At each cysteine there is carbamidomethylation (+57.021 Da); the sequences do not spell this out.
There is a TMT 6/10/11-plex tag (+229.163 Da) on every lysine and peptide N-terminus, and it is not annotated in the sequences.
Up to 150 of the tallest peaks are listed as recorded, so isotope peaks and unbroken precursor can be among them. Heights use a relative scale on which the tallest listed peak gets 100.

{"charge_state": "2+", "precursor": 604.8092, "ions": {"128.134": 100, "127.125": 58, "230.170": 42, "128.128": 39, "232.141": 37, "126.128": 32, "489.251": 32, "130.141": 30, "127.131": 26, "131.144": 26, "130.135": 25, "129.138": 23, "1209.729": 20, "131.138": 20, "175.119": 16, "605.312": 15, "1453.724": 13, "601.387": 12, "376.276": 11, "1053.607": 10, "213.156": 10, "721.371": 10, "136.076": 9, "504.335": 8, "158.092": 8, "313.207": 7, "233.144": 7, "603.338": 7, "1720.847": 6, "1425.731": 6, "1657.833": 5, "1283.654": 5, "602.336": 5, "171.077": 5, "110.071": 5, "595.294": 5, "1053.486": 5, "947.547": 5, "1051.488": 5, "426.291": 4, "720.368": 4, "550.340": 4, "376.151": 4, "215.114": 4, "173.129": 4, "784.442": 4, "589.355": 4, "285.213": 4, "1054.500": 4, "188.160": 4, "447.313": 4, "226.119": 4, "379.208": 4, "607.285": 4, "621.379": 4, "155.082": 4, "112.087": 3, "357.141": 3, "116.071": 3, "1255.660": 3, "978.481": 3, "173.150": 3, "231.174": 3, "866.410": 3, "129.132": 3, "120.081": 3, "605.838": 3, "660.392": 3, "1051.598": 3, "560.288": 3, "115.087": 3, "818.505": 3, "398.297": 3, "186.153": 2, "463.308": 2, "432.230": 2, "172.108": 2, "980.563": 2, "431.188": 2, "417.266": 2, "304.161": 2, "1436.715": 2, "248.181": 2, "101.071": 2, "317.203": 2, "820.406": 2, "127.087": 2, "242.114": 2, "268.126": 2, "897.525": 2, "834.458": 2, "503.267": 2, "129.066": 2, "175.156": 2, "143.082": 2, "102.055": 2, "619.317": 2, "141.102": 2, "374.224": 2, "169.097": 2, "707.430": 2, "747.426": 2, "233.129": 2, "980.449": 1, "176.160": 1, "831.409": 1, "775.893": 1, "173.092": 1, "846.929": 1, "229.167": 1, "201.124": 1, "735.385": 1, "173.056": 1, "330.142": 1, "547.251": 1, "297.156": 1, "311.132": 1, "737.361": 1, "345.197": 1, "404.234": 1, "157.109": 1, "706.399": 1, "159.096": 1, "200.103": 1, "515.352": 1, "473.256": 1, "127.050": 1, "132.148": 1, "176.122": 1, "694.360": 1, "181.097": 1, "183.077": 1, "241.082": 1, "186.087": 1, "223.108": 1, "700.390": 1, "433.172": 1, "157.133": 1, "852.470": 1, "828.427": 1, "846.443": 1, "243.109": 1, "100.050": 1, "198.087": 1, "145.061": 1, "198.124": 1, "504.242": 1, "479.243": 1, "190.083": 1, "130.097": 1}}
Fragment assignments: y1 (175.119) | y2 (232.141) | y5 (607.285) | y6 (720.368) | b1 (317.203) | b2 (374.224) | b3 (489.251) | b4 (602.336) | y1-H2O (157.109) | y1-NH3 (158.092) | y2-NH3 (215.114) | y3-NH3 (330.142) | internal-PYD (376.151) | internal-PYDG (433.172) | Imm-R-NH3 (112.087) | Imm-Y (136.076) | tag ion (230.170) | tag reporter (126.128) | tag reporter (127.125) | tag reporter (127.131) | tag reporter (128.128) | tag reporter (128.134) | tag reporter (129.132) | tag reporter (129.138) | tag reporter (130.135) | tag reporter (130.141) | tag reporter (131.138) | tag reporter (131.144) | tag reporter+i (132.148) | y1-NH3+i (159.096) | y1+i (176.122) | tag ion+i (231.174) | y2+i (233.144)
Possible identities:
  SGDLPYDGR, 98%
Elemental formula: C49[13C]4H82N13[15N]O18; Error: +0.2 ppm; Share of listed intensity explained: 61%; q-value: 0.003; Source protein: Lipolysis-stimulated lipoprotein receptor (LSR, Q86X29); Protein's organism: Homo sapiens; Precursor neutral mass: 1207.604 Da; Residues the ladder does not order: P5-D7

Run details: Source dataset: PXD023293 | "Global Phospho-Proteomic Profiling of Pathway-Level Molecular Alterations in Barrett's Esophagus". Material from Homo sapiens was analysed. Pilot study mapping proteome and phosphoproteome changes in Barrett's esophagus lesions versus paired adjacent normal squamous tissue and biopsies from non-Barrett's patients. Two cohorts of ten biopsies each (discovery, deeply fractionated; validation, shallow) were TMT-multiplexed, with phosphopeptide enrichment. Recorded for this sample: material: esophageal biopsy; multiplexed: Barrett's esophagus, paired adjacent normal and non-Barrett's control biopsies. Cleavage enzyme: trypsin. The experiment used Q Exactive HF-X as its mass spectrometer. The software merged each recognised isotope cluster into one peak at charge 1.